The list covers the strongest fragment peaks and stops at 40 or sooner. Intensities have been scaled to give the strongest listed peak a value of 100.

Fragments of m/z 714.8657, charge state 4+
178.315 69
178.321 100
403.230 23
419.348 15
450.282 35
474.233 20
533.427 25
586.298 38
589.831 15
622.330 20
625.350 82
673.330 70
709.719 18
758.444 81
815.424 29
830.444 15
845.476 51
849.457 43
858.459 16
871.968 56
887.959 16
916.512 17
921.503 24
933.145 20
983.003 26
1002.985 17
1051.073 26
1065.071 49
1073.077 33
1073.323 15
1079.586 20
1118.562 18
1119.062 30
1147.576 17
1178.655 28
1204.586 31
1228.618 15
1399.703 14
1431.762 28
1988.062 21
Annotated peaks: 1118.562 is z20++; 1204.586 is z22++ +DG; 474.233 is b8++; 450.282 is c3 +YLR; 622.330 is c5 +DG; 849.457 is c7 +QV; 830.444 is c15++; 887.959 is c16++ +D; 1002.985 is c18++ +DD; 1119.062 is z20++ M+1
Rank 1: YLRDGQVDPLAPFIGDDDLLSHLMR, probable, 90%
Mods: none | Calculated mass: 2855.4276 Da | Precursor error: +2.1 ppm | Matched intensity: 19% | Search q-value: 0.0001

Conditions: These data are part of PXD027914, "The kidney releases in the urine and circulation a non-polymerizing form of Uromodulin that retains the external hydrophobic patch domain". The protease used was trypsin. MS/MS fragmentation: EThcD.